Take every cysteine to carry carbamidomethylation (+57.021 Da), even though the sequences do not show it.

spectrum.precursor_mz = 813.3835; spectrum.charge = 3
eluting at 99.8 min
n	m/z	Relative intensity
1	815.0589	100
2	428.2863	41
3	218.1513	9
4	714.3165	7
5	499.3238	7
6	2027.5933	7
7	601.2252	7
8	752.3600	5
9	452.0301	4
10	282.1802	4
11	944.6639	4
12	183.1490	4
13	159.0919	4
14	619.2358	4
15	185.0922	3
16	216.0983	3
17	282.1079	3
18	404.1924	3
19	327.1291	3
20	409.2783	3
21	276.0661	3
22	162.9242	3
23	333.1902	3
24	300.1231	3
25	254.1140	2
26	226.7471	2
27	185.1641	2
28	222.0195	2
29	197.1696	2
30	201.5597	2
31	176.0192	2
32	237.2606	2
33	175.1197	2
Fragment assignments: y2 at 218.1513; y4 at 428.2863; y5 at 499.3238; b3 at 300.1231; b6 at 619.2358; y14-NH3++ at 752.3600; b3-H2O at 282.1079; b6-H2O at 601.2252; b7-H2O at 714.3165; a2 at 185.0922; int. LAP at 282.1802
Hits:
1) DPSSMTIVSNASCTTNCLAPLAK (tentative, 60%)
Observed mass: 2437.129 Da

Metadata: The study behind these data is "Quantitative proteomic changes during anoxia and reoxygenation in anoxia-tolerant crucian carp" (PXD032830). Protease used: trypsin. Note that the instrument was Q Exactive.